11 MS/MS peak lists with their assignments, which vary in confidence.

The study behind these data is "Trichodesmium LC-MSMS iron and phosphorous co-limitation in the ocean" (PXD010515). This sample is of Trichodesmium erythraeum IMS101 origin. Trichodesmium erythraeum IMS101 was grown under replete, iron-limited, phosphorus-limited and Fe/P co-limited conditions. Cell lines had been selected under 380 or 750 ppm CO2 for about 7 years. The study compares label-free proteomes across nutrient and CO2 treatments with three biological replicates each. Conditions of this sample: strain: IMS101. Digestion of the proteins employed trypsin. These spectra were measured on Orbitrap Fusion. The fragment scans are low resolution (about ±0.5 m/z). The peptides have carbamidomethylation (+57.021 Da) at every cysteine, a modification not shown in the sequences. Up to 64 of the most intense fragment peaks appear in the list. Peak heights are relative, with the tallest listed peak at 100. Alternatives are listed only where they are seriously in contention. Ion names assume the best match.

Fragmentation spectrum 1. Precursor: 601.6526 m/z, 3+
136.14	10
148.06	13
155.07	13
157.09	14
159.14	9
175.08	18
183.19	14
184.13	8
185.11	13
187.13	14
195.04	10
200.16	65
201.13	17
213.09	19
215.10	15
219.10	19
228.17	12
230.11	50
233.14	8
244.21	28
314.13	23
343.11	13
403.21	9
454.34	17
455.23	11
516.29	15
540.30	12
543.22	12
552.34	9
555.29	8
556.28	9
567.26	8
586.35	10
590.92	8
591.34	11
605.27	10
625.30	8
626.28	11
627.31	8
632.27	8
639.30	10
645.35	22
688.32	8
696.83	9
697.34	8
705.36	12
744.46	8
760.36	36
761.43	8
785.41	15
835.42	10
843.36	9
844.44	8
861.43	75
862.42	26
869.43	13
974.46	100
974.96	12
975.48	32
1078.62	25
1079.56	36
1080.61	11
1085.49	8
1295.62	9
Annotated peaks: 244.21 [y2 +PK], 454.34 [y4 +PL], 591.34 [y5 +H], 705.36 [y6 +N], 1078.62 [y9 +PLY], 540.30 [y9++], 696.83 [y12++ +PDT], 228.17 [b2 +NL], 688.32 [y6-NH3], 200.16 [a2], 697.34 [a7], 136.14 [immonium Y]
Proposed peptide: NLPSPDTPLYNHPLPK (confidence 90%)
Formula: C83H127N21O24
Mass error: -0.2 ppm
Explained intensity: 20%
Cleavages seen: 7 of 15
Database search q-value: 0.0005
Protein's organism: Trichodesmium erythraeum
Observed mass: 1801.936 Da

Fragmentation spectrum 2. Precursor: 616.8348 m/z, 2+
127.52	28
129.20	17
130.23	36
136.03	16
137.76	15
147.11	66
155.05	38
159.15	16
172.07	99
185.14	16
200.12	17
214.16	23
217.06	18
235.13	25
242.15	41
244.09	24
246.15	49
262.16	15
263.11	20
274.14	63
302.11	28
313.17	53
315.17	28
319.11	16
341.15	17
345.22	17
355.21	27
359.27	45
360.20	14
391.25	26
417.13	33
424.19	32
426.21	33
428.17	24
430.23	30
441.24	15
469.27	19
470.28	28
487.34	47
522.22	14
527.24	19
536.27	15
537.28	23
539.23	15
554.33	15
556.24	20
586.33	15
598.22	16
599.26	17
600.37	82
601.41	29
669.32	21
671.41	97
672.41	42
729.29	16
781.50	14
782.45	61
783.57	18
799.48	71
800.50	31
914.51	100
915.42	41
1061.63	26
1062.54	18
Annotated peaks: 147.11 [y1 +K], 246.15 [y2 +V], 359.27 [y3 +I], 487.34 [y4 +Q], 600.37 [y5 +L], 671.41 [y6 +A], 799.48 [y7 +Q], 914.51 [y8 +D], 1061.63 [y9 +F], 172.07 [b2 +GN], 319.11 [b3 +F], 341.15 [y3-H2O], 469.27 [y4-H2O], 470.28 [y4-NH3], 781.50 [y7-H2O], 155.05 [b2-NH3], 302.11 [b3-NH3], 417.13 [b4-NH3], 729.29 [b7-NH3], 360.20 [y3 M+1], 601.41 [y5 M+1], 672.41 [y6 M+1], 800.50 [y7 M+1], 915.42 [y8 M+1], 1062.54 [y9 M+1]
Proposed peptide: GNFDQALQIVK (confidence 99%)
Formula: C55H89N15O17
Mass error: -0.8 ppm
Explained intensity: 53%
Cleavages seen: 9 of 10
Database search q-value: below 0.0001
Protein's organism: Trichodesmium erythraeum
Observed mass: 1231.655 Da

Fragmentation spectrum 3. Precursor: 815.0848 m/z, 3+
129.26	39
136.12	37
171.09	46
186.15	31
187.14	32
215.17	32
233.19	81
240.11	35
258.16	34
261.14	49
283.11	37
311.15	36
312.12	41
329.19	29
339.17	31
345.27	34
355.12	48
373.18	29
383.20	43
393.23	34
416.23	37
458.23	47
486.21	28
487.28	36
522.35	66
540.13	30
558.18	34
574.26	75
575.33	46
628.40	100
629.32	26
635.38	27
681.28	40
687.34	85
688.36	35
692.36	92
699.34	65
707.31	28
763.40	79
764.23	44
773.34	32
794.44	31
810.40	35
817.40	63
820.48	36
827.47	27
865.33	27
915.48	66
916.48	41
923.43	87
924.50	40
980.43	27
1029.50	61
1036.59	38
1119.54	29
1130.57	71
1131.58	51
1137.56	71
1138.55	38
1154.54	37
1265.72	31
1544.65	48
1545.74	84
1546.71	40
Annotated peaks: 393.23 [y3 +FVK], 820.48 [y7], 1544.65 [y13], 773.34 [y13++], 865.33 [y15++ +GK], 923.43 [y16++ +D], 1137.56 [y20++], 171.09 [b2 +IG], 258.16 [b3 +S], 486.21 [b5 +VE], 681.28 [b13++], 329.19 [a4], 136.12 [immonium Y]
Proposed peptide: IGSVEIDGKPYSDFDADKLFVK (confidence 90%)
Formula: C112H171N25O36
Mass error: +0.3 ppm
Explained intensity: 19%
Cleavages seen: 9 of 21
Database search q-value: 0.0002
Protein's organism: Trichodesmium erythraeum
Observed mass: 2442.233 Da

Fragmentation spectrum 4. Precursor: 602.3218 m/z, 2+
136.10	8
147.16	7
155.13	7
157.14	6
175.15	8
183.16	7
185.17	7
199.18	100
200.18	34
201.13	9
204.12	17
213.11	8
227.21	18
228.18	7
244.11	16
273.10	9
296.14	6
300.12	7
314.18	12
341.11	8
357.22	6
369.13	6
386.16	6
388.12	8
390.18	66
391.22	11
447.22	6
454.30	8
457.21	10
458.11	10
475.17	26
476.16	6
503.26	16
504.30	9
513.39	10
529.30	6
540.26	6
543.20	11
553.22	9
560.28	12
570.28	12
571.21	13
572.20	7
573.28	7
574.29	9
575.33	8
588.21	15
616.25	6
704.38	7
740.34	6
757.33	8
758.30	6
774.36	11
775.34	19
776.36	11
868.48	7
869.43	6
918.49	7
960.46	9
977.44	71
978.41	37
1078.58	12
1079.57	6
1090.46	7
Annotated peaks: 147.16 [y1 +K], 204.12 [y2 +G], 390.18 [y3 +W], 503.26 [y4 +L], 574.29 [y5 +A], 775.34 [y7 +SN], 388.12 [y7++], 977.44 [y9 +SD], 1090.46 [y10 +I], 227.21 [b2 +II], 314.18 [b3 +S], 757.33 [y7-H2O], 960.46 [y9-NH3], 296.14 [b3-H2O], 199.18 [a2], 391.22 [y3 M+1], 776.36 [y7 M+1], 978.41 [y9 M+1]
Proposed peptide: IISDSNALWGK (confidence 99%)
Formula: C54H86N14O17
Mass error: -0.4 ppm
Explained intensity: 50%
Cleavages seen: 9 of 10
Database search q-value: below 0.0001
Protein's organism: Trichodesmium erythraeum
Observed mass: 1202.629 Da

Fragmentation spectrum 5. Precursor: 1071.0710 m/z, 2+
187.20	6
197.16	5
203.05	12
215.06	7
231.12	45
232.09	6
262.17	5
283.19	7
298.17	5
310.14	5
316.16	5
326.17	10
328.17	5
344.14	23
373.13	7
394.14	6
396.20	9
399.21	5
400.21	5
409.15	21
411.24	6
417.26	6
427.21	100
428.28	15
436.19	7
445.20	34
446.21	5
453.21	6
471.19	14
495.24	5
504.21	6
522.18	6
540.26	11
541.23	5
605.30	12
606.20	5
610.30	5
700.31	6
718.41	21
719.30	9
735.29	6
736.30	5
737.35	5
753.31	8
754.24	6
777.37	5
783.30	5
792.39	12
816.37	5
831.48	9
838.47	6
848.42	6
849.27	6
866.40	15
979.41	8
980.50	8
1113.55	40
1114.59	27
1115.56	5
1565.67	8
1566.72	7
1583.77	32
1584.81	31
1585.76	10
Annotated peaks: 262.17 [y2 +DK], 504.21 [y4 +LE], 605.30 [y5 +T], 718.41 [y6 +L], 831.48 [y7 +I], 1113.55 [y10 +PNA], 1583.77 [y15], 792.39 [y15++], 231.12 [b2 +TE], 344.14 [b3 +L], 445.20 [b4 +T], 373.13 [y3-H2O], 326.17 [b3-H2O], 427.21 [b4-H2O], 540.26 [b5-H2O], 203.05 [a2], 316.16 [a3], 417.26 [a4], 428.28 [b4-H2O M+1], 446.21 [b4 M+1], 606.20 [y5 M+1], 719.30 [y6 M+1], 1114.59 [y10 M+1], 1584.81 [y15 M+1]
Proposed peptide: TELTIPSGTQPNAILTLEDK (confidence 99%)
Formula: C93H157N23O34
Mass error: +0.5 ppm
Explained intensity: 63%
Cleavages seen: 10 of 19
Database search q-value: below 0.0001
Protein's organism: Trichodesmium erythraeum
Observed mass: 2140.127 Da

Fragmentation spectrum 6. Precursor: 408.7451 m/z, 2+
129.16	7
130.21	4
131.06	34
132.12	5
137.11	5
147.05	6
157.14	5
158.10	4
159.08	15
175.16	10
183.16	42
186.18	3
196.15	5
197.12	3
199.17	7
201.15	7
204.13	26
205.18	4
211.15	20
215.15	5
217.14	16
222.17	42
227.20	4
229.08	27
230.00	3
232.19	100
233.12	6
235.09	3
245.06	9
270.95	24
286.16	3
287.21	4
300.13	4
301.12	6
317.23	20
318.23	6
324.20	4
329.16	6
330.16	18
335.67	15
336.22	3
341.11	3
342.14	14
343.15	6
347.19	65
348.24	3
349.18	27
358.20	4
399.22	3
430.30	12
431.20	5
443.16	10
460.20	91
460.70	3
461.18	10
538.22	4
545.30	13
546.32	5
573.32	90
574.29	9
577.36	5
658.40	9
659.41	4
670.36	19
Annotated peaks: 147.05 [y1 +K], 204.13 [y2 +G], 317.23 [y3 +L], 430.30 [y4 +I], 545.30 [y5 +D], 658.40 [y6 +L], 330.16 [y6++], 159.08 [b2 +SA], 670.36 [b7], 129.16 [y1-H2O], 186.18 [y2-H2O], 131.06 [a2], 546.32 [y5 M+1], 659.41 [y6 M+1]
Proposed peptide: SALDILGK (confidence 90%)
Formula: C36H65N9O12
Mass error: +0.5 ppm
Explained intensity: 20%
Cleavages seen: 6 of 7
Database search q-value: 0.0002
Protein's organism: Trichodesmium erythraeum
Observed mass: 815.476 Da

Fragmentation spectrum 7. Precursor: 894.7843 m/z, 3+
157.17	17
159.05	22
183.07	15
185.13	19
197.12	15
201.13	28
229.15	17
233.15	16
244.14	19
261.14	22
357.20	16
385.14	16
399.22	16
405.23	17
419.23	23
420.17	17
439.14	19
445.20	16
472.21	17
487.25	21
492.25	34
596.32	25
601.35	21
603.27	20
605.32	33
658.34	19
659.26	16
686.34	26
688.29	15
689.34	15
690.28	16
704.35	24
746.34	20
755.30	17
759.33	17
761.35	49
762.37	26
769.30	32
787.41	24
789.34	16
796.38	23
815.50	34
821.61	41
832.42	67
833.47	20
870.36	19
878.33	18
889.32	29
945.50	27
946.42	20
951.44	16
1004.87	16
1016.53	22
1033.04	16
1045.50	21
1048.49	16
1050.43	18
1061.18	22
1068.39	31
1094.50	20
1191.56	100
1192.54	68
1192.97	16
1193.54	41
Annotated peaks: 405.23 [y4], 492.25 [y5 +S], 605.32 [y6 +I], 704.35 [y7 +V], 761.35 [y8 +G], 832.42 [y9 +A], 945.50 [y10 +I], 1016.53 [y11 +A], 746.34 [y21+++], 261.14 [b2 +IF], 690.28 [b5 +WNE], 789.34 [b6 +V], 769.30 [b12++], 686.34 [y7-H2O], 1191.56 [b9-H2O], 233.15 [a2], 419.23 [a3], 159.05 [immonium W], 762.37 [y8 M+1], 833.47 [y9 M+1], 946.42 [y10 M+1], 1192.54 [b9-H2O M+1]
Proposed peptide: IFWNEVEKYQEAEAIAGVISNGSK (confidence 99%)
Formula: C121H184N30O39
Mass error: -1.0 ppm
Explained intensity: 45%
Cleavages seen: 13 of 23
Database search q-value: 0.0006
Protein's organism: Trichodesmium erythraeum
Observed mass: 2681.331 Da

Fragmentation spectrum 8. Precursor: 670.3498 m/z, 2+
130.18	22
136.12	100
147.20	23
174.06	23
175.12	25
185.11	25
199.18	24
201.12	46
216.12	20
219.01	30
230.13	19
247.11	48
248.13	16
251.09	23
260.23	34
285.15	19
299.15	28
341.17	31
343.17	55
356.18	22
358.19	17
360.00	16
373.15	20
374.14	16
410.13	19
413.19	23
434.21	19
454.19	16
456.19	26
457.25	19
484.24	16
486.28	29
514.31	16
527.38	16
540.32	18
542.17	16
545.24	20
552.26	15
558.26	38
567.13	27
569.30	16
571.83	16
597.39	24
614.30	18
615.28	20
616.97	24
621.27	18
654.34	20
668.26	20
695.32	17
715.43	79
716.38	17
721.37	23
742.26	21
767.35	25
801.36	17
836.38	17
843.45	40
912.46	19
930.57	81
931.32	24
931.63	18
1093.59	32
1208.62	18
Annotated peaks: 147.20 [y1 +K], 260.23 [y2 +L], 373.15 [y3 +L], 486.28 [y4 +L], 614.30 [y5 +Q], 715.43 [y6 +T], 358.19 [y6++], 843.45 [y7 +Q], 930.57 [y8 +S], 1093.59 [y9 +Y], 1208.62 [y10 +D], 247.11 [b2 +MD], 410.13 [b3 +Y], 356.18 [y3-NH3], 597.39 [y5-NH3], 836.38 [b7-H2O], 219.01 [a2], 136.12 [immonium Y], 716.38 [y6 M+1]
Proposed peptide: MDYSQTQLLLK (confidence 99%)
Formula: C59H98N14O19S
Mass error: -0.2 ppm
Explained intensity: 40%
Cleavages seen: 10 of 10
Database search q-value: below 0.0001
Protein's organism: Trichodesmium erythraeum
Observed mass: 1338.685 Da

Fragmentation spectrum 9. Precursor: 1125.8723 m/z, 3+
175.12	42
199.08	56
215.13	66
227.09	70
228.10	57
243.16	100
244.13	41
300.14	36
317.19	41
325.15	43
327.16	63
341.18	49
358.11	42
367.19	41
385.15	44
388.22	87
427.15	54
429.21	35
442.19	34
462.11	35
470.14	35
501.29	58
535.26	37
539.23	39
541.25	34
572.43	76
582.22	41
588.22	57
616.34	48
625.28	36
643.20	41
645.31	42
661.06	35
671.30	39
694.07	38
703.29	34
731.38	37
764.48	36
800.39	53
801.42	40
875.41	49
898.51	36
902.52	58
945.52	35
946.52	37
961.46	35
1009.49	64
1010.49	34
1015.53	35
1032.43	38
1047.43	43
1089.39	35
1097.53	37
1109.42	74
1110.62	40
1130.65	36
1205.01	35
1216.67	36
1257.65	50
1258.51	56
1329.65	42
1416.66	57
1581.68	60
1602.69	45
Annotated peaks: 317.19 [y3 +AVK], 388.22 [y4 +A], 501.29 [y5 +I], 572.43 [y6 +A], 671.30 [y7 +V], 800.39 [y8 +E], 1258.51 [y12], 1329.65 [y13 +A], 1416.66 [y14 +S], 243.16 [b2 +EL], 470.14 [b4 +VQ], 1602.69 [b14], 215.13 [a2]
Proposed peptide: ELVQSPM[+15.9949]VSHYDEAPEMSAEDLTEVAIAAVK (confidence 80%); else ELVQSPMVSHYDEAPEM[+15.9949]SAEDLTEVAIAAVK (confidence 5%)
The peaks do not settle the modification site.
Protein's organism: Trichodesmium erythraeum
Observed mass: 3374.595 Da

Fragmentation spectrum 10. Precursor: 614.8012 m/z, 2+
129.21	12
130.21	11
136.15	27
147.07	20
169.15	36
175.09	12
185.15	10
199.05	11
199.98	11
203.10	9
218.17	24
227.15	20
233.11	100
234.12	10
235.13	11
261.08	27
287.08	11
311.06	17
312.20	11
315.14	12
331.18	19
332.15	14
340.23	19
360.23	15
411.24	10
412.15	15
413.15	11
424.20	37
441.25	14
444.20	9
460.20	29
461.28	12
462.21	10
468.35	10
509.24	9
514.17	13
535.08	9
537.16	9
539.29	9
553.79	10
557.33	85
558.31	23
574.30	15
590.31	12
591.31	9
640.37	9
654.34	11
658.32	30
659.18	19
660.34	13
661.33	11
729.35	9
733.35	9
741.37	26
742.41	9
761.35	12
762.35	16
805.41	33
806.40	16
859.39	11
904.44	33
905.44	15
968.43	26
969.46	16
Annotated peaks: 147.07 [y1 +K], 218.17 [y2 +A], 331.18 [y3 +I], 460.20 [y4 +E], 557.33 [y5 +P], 658.32 [y6 +T], 805.41 [y7 +M[+15.9949]], 968.43 [y8 +Y], 261.08 [b2 +M[+15.9949]L], 424.20 [b3 +Y], 539.29 [y5-H2O], 640.37 [y6-H2O], 233.11 [a2], 136.15 [immonium Y], 558.31 [y5 M+1], 806.40 [y7 M+1], 969.46 [y8 M+1]
Proposed peptide: M[+15.9949]LYM[+15.9949]TPEIAK (confidence 99%)
Formula: C54H89N11O17S2
Mass error: -0.1 ppm
Explained intensity: 46%
Cleavages seen: 8 of 9
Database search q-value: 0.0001
Protein's organism: Trichodesmium erythraeum
Observed mass: 1227.588 Da

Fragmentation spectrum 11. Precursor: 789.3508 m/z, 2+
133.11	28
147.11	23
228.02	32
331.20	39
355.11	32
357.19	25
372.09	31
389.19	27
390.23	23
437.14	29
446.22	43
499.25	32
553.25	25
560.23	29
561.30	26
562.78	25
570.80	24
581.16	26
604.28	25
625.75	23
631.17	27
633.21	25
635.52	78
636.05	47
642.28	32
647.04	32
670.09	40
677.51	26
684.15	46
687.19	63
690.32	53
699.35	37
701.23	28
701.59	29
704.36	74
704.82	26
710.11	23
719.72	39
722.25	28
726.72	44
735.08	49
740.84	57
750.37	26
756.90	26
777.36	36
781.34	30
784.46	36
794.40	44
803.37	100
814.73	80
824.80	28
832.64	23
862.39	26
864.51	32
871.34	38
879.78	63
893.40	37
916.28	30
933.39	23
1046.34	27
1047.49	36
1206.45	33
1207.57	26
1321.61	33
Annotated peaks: 147.11 [y1 +K], 331.20 [y3 +AI], 446.22 [y4 +D], 561.30 [y5 +D], 690.32 [y6 +E], 803.37 [y7 +I], 1206.45 [y11], 604.28 [y11++], 372.09 [b3 +CPN], 355.11 [b3-NH3], 133.11 [a1], 1207.57 [y11 M+1]
Proposed peptide: CPNCGSVIEDDAIK (confidence 99%)
Formula: C63H104N18O25S2
Mass error: +0.6 ppm
Explained intensity: 20%
Cleavages seen: 7 of 13
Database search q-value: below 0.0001
Protein's organism: Trichodesmium erythraeum
Observed mass: 1576.687 Da